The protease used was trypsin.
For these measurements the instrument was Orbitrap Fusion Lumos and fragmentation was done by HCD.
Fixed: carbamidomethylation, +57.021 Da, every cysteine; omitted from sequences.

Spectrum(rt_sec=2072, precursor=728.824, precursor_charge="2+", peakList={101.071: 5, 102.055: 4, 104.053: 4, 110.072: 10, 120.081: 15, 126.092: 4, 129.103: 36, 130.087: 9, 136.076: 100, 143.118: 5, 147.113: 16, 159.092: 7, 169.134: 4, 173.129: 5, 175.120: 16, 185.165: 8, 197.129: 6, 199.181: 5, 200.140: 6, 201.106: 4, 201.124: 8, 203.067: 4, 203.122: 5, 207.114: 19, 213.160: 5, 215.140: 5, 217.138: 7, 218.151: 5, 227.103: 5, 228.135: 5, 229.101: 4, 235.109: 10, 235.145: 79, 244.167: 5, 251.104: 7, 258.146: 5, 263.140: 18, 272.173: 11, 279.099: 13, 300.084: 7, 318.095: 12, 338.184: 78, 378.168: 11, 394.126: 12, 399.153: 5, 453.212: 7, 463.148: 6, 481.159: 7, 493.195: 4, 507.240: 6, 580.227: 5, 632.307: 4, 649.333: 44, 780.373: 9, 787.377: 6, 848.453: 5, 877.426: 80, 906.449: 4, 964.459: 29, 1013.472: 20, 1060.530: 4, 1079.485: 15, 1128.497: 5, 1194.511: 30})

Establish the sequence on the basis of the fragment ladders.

The precursor ion at m/z 728.824 carries charge 2+, so its neutral mass is 1455.633 Da.

y series, reading in from the C-terminus, initial value water plus a proton (19.018):
y1 175.120: +156.102 = R
y2 338.184: +163.064 = Y
y3 453.212: +115.028 = D
y5 649.333: +196.121 = perhaps P + V (order unknown)
y6 780.373: +131.040 = M
y7 877.426: +97.053 = P
y8 964.459: +87.033 = S
y9 1079.485: +115.026 = D
y10 1194.511: +115.026 = D
Step from the final y ion to the whole peptide (MH+): 262.13 = perhaps V + Y (order unknown)

Reading the b ions from the N-terminus, with a proton (1.007) as the start:
b2 263.140: +262.133 = perhaps V + Y (order unknown)
b3 378.168: +115.028 = D
b4 493.195: +115.027 = D
b5 580.227: +87.032 = S

What the steps support is <gap 262.133>DDSPM<gap 196.121>DYR; they leave the rest open.

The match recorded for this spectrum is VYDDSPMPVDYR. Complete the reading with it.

VY accounts for the 262.133 gap (calc. 262.132).
PV accounts for the 196.121 gap (calc. 196.121).
Calculated mass 1455.634 Da; observed 1455.633 Da.

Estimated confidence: 0.99
Fragment annotation: imm M at 104.053; imm Y at 136.076; internal PV-CO at 169.134; y1 at 175.120; internal PV at 197.129; internal PM-CO at 201.106; internal DS at 203.067; internal PM at 229.101; a2 at 235.145; internal YD-CO at 251.104; b2 at 263.140; internal YD at 279.099; internal DDS-H2O at 300.084; internal DDS at 318.095; y2 at 338.184; b3 at 378.168; internal YDD at 394.126; y3 at 453.212; internal YDDS at 481.159; b4 at 493.195; b5 at 580.227; y5-NH3 at 632.307; y5 at 649.333; y6 at 780.373; y7 at 877.426; y8 at 964.459; y9 at 1079.485; y10 at 1194.511